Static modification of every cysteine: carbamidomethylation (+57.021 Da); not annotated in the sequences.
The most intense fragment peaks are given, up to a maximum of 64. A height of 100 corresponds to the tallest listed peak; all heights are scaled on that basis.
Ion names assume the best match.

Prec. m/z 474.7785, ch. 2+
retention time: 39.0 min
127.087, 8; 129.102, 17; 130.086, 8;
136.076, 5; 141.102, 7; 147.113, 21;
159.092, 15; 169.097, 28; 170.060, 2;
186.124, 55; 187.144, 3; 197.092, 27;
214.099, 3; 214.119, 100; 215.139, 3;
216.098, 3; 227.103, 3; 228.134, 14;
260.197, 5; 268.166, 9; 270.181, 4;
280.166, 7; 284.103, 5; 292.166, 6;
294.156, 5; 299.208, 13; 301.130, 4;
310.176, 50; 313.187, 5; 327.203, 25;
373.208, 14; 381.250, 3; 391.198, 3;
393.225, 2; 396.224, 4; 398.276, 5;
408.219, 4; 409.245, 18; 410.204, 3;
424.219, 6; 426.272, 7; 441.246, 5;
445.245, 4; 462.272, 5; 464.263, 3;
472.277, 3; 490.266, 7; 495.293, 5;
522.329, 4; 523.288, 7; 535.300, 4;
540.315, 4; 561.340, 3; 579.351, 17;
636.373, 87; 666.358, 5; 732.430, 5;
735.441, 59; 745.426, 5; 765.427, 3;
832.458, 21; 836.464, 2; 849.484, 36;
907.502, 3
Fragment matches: 147.113 [y1] | 310.176 [y2] | 409.245 [y3] | 522.329 [y4] | 579.351 [y5] | 636.373 [y6] | 735.441 [y7] | 849.484 [y8] | 214.119 [b2] | 313.187 [b3] | 540.315 [b6] | 129.102 [y1-H2O] | 130.086 [y1-NH3] | 292.166 [y2-H2O] | 832.458 [y8-NH3] | 197.092 [b2-NH3] | 410.204 [b5-NH3] | 523.288 [b6-NH3] | 186.124 [a2] | 228.134 [int(GGL)] | 270.181 [int(GLV)] | 327.203 [int(VGGL)] | 136.076 [immonium Y]
Leading candidate: VNVGGLVYK (secure)
Modified residues: none
Formula: C44H73N11O12
Precursor mass error: -1.7 ppm
Backbone bonds with an ion: 8 of 8
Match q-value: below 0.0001
Measured neutral mass: 947.542 Da
Probably co-isolated: NVWNAAVGHVPEK/3 at m/z 474.25, with 373.208 [y3] | 472.277 [y4] | 666.358 [y6] | 765.427 [y7] | 836.464 [y8] | 907.502 [y9]

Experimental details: Organisms in this study: Sulfurospirillum multivorans and Sulfurospirillum cavolei NBRC 109482. Proteomics of Sulfurospirillum multivorans and Sulfurospirillum cavolei to study fermentative hydrogen production. Cells were grown on pyruvate alone (fermentation) or pyruvate with fumarate as electron acceptor (respiration), and their proteomes were compared to identify the hydrogenase and enzymes involved in fermentation. Sample conditions: material: cells; extract: crude extract, short SDS gel cleanup. Proteolysis: trypsin. The spectra come from Orbitrap Fusion, and fragmentation was by HCD.